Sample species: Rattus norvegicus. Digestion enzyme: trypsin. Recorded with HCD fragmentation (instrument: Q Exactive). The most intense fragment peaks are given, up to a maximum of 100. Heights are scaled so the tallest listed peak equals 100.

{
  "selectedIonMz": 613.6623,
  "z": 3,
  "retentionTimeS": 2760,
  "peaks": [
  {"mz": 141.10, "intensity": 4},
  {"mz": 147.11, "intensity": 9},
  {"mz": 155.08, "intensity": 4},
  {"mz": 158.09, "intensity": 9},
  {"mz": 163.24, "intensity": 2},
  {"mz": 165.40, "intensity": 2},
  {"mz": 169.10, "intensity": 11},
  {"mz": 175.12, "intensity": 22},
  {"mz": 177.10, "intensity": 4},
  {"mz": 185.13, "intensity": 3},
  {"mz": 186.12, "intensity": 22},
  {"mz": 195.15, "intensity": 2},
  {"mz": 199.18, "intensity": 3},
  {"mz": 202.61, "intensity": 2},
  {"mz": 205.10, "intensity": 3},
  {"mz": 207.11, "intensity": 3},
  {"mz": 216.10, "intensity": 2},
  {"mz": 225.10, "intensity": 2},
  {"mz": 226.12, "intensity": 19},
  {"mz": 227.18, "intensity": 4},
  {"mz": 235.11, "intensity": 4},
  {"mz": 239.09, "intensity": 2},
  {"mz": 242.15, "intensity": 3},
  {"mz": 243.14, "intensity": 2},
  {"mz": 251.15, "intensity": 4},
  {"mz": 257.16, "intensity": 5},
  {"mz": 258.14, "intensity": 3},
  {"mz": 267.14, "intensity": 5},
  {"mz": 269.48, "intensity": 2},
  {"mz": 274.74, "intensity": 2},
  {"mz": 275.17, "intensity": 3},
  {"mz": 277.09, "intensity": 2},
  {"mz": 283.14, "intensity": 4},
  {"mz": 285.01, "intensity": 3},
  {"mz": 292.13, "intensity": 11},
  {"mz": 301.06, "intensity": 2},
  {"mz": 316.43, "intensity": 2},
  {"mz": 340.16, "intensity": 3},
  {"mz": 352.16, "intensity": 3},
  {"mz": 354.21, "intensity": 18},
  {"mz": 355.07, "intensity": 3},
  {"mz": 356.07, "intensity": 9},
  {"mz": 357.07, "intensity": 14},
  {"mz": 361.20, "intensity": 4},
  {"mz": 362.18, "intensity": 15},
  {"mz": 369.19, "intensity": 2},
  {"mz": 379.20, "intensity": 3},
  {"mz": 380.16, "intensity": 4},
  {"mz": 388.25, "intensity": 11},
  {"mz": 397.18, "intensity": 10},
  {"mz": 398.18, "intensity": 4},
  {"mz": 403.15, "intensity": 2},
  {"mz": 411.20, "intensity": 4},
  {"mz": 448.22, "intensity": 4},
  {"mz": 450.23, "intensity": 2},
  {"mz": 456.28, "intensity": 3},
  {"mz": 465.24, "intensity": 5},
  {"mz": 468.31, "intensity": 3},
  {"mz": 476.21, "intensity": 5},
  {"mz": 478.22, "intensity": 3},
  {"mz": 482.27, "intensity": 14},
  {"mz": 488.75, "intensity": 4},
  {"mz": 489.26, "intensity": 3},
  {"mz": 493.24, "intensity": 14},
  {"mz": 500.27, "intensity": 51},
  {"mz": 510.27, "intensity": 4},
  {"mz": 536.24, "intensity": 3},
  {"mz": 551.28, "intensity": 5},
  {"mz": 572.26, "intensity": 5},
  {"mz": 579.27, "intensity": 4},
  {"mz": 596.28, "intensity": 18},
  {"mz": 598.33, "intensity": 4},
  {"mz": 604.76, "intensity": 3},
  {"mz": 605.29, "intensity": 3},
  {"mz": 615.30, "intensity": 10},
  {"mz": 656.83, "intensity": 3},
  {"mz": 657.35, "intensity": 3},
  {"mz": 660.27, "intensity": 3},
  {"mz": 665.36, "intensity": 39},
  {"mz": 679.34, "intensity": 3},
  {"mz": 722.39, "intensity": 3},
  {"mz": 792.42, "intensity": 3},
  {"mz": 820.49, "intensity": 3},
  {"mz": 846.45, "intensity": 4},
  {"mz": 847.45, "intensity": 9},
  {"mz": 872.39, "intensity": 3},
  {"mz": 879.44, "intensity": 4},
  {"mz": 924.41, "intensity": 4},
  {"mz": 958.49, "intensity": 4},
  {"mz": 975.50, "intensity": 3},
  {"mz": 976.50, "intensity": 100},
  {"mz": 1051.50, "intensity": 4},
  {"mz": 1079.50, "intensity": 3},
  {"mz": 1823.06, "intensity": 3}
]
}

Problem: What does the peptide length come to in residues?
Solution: Length: 18 residues.

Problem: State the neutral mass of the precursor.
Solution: The calculation (m/z − 1.00728) × 3 returns 1837.965 Da.

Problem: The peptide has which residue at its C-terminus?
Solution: R, arginine.

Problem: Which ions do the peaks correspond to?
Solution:
* 175.12 = y1 +R
* 450.23 = y4 +SST
* 551.28 = y5 +T
* 679.34 = y6 +Q
* 792.42 = y7 +L
* 879.44 = y8 +S
* 976.50 = y9 +P
* 488.75 = y9++
* 665.36 = y13++
* 155.08 = b2 +GP
* 283.14 = b3 +Q
* 397.18 = b4 +N
* 510.27 = b5 +I
* 158.09 = y1-NH3
* 958.49 = y9-H2O
* 380.16 = b4-NH3
* 493.24 = b5-NH3
* 846.45 = b9-NH3
* 369.19 = a4
* 226.12 = int(PAG)
* 257.16 = int(AGK)
* 340.16 = int(PQN)
* 354.21 = int(PAGK)

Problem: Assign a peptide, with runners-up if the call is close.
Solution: GPQNIPAGKPSLQTSSTR
Conf.: 99%

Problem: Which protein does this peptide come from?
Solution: GATA zinc finger domain containing 2A (Gatad2a, A0ABK0LDI1), residues 192 to 209.

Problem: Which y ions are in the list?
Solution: y1, y4, y5, y6, y7, y8, y9 and y13.

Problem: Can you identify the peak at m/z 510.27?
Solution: At m/z 510.27: b5, corresponding to the first 5 residues (GPQNI), charge 1+.